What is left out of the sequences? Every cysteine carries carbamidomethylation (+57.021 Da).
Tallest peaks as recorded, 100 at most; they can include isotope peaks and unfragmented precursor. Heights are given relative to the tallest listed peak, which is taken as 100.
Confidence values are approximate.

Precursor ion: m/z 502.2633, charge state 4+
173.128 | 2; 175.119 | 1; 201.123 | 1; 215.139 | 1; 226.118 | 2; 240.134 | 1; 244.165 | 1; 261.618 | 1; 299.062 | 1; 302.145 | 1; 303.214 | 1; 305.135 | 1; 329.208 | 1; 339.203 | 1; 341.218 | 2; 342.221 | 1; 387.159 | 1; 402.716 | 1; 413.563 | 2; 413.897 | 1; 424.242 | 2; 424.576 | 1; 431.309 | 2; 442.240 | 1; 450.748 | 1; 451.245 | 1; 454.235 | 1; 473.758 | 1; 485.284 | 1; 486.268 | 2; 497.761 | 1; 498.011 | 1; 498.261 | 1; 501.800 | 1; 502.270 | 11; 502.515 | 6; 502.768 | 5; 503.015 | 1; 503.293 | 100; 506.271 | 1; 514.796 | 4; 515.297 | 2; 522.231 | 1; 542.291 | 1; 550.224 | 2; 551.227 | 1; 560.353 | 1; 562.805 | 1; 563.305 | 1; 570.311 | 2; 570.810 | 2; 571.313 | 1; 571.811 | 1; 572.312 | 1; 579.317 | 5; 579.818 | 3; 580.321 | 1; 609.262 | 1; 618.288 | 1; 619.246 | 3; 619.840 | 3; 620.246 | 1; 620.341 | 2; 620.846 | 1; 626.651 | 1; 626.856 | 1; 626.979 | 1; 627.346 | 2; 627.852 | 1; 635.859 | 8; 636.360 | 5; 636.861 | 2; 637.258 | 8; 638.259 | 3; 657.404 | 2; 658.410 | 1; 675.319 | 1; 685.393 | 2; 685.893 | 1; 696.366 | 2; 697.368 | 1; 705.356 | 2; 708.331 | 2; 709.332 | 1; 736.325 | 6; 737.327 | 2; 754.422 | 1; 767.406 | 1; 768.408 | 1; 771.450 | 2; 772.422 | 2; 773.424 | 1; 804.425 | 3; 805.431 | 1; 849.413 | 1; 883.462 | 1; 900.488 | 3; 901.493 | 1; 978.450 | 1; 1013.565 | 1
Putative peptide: DRDYSVLEKENPEKRK
Certainty: 0.99
Molecular formula: C85H140N26O30
Explained intensity: 36%
Cleavages seen: 12 of 15
Observed mass: 2005.024 Da
Residues the ladder does not order: D1-D3, R15-K16
Ion assignments: 303.21 y2, 329.21 y5^2, 387.16 b3, 424.24 y10^3, 424.58 y10^3+i, 431.31 y3, 442.24 y7-NH3^2, 450.75 y7^2, 497.76 prec-H2O^4, 498.01 prec-NH3^4, 498.26 prec-NH3^4+i, 514.80 y8^2, 515.30 y8^2+i, 522.23 a4, 550.22 b4, 551.23 b4+i, 560.35 y4, 570.31 y9-H2O^2, 570.81 y9-H2O^2+i, 571.31 y9-H2O^2+2i, 571.81 y9-H2O^2+3i, 579.32 y9^2, 579.82 y9^2+i, 580.32 y9^2+2i, 609.26 a5, 619.25 b5-H2O, 620.25 b5-H2O+i, 626.86 y10-H2O^2, 627.35 y10-NH3^2, 627.85 y10-NH3^2+i, 635.86 y10^2, 636.36 y10^2+i, 636.86 y10^2+2i, 637.26 b5, 638.26 b5+i, 657.40 y5, 658.41 y5+i, 675.32 b11^2, 685.39 y11^2, 685.89 y11^2+i, 708.33 a6, 709.33 a6+i, 736.33 b6, 737.33 b6+i, 754.42 y6-NH3, 771.45 y6, 849.41 b7, 883.46 y7-NH3, 900.49 y7, 901.49 y7+i, 978.45 b8
Looks chimeric with: LKGQDPGAPQLQSESKPPK, charge 4, m/z 502.02; its peaks: 244.17 y2, 341.22 y3, 542.29 b5, 696.37 b7, 767.41 b8, 772.42 y7, 1013.57 y9

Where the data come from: Sample: Homo sapiens. Recorded for this sample: strain: HEK293T; material: cells. The enzyme used for digestion was trypsin. Precursor fragmentation: HCD.